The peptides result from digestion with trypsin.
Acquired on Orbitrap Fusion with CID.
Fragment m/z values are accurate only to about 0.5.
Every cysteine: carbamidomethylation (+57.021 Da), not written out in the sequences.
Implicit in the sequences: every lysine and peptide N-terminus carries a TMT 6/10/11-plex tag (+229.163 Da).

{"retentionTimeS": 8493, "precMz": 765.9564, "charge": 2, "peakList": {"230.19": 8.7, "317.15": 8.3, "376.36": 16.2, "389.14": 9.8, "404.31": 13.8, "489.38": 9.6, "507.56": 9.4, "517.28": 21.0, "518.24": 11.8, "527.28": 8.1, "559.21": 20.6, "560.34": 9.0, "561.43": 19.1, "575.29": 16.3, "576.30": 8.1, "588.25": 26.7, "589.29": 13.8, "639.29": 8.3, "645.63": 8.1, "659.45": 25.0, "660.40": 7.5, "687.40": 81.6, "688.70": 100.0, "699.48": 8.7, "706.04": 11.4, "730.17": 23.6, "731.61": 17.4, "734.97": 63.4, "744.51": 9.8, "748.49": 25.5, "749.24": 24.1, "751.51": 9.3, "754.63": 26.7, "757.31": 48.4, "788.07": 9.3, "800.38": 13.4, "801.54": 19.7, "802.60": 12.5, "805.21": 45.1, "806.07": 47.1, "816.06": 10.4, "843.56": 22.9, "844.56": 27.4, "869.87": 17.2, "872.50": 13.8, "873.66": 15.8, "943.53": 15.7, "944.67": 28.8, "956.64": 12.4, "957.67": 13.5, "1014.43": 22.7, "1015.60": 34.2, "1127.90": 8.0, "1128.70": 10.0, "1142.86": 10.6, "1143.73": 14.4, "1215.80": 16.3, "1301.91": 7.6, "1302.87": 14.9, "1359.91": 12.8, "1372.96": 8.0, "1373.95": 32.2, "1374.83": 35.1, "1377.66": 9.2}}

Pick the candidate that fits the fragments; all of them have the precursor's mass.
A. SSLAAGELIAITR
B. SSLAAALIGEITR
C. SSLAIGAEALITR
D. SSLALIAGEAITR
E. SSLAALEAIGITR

Choice B (SSLAAALIGEITR). Matched b and y ions stand at 12 for A, 19 for B, 10 for C, 11 for D and 13 for E.

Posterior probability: 0.99
Annotated peaks:
389.14: y3 +ITR
575.29: y5 +GE
688.70: y6 +I
801.54: y7 +L
872.50: y8 +A
943.53: y9 +A
1014.43: y10 +A
1127.90: y11 +L
317.15: b1 +S
404.31: b2 +S
517.28: b3 +L
588.25: b4 +A
659.45: b5 +A
843.56: b7 +AL
956.64: b8 +I
1142.86: b10 +GE
376.36: a2
489.38: a3
757.31: parent-H2O 2+
576.30: y5 isotope
589.29: b4 isotope
660.40: b5 isotope
802.60: y7 isotope